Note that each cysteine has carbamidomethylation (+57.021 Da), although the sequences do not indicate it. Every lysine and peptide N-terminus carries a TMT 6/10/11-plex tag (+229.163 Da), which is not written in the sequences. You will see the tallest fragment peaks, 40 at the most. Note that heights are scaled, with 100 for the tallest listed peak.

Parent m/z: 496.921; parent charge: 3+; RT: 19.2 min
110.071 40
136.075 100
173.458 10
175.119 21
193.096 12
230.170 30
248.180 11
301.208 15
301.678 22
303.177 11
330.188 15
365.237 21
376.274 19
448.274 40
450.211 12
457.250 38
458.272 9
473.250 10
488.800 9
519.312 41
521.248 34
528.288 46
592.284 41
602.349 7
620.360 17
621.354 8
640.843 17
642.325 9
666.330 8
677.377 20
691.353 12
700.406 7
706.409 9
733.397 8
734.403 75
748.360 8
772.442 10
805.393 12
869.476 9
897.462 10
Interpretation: AFATGGYAAM(ox)QR
Certainty: 0.99
Other candidates: none in contention
Modified residues: oxidation on M10 | Chemical formula: C62[13C]4H102N17[15N]O19S | Matched intensity: 70% | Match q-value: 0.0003
Labelled peaks:
imm Y: 136.075
y(1): 175.119
tag ion: 230.170
b(1): 301.208
y(2): 303.177
b(2): 448.274
y(3): 450.211
y(4)-CH4SO: 457.250
b(3): 519.312
y(4): 521.248
y(5)-CH4SO: 528.288
y(5): 592.284
b(4)-H2O: 602.349
b(4): 620.360
b(5): 677.377
y(6)-CH4SO: 691.353
a(6): 706.409
b(6): 734.403
y(8)-CH4SO: 805.393
a(7): 869.476
b(7): 897.462

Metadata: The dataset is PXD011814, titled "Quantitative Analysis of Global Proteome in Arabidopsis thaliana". Sample origin: Arabidopsis thaliana. Recorded for this sample: material: seedling. Digestion enzyme: trypsin. Which instrument and fragmentation? Q Exactive and HCD.